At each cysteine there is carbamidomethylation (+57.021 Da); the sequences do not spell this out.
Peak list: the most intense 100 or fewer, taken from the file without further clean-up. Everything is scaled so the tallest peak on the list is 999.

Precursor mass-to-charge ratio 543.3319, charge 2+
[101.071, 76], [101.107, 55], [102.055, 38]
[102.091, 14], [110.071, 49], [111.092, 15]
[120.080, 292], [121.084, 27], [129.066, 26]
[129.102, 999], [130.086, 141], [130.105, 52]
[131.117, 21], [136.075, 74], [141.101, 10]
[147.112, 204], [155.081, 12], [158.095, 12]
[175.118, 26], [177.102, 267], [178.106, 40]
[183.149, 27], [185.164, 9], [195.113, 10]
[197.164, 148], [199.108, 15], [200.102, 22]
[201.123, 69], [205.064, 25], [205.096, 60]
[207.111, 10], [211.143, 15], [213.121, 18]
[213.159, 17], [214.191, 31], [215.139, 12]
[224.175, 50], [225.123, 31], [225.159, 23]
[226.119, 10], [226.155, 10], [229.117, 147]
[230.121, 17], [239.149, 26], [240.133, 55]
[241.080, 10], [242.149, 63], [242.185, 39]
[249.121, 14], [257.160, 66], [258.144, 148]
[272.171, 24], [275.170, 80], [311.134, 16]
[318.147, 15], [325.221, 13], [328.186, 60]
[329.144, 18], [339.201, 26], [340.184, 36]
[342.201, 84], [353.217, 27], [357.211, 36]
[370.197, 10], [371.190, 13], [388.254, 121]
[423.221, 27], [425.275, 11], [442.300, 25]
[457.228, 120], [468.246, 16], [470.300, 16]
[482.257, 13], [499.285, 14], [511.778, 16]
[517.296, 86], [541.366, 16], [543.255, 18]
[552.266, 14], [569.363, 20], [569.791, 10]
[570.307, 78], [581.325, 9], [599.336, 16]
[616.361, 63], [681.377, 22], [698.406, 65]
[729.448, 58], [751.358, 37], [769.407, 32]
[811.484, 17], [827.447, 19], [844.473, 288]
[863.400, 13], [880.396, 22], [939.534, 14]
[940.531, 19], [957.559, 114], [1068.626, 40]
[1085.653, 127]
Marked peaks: 147.112 -> y1 +K, 275.170 -> y2 +Q, 388.254 -> y3 +I, 517.296 -> y4 +E, 616.361 -> y5 +V, 844.473 -> y7 +LD, 957.559 -> y8 +I, 242.185 -> b2 +KI, 470.300 -> b4 +LD, 569.363 -> b5 +V, 698.406 -> b6 +E, 811.484 -> b7 +I, 129.102 -> y1-18, 130.086 -> y1-17, 257.160 -> y2-18, 258.144 -> y2-17, 499.285 -> y4-18, 599.336 -> y5-17, 827.447 -> y7-17, 940.531 -> y8-17, 224.175 -> b2-18, 225.159 -> b2-17, 681.377 -> b6-17, 101.107 -> a1, 214.191 -> a2, 442.300 -> a4, 541.366 -> a5, 1085.653 -> precursor, 328.186 -> internal LDV, 342.201 -> internal ILD, 371.190 -> internal EIQ, 457.228 -> internal LDVE, 101.071 -> immonium Q, 102.055 -> immonium E, 130.105 -> y1-18 iso1
Best candidate: KILDVEIQK
ID confidence: moderate, 65%
Not ruled out: KIDLVEQIK (very weak, 10%)
Precursor neutral mass: 1084.649 Da

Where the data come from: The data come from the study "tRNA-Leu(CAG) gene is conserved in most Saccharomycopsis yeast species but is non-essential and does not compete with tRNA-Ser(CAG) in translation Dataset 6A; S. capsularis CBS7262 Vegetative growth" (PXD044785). organism=Saccharomycopsis capsularis. Digestion: trypsin. The experiment used Q Exactive as its mass spectrometer. Processing: isotope clusters collapsed and converted to charge 1; other peaks left as measured.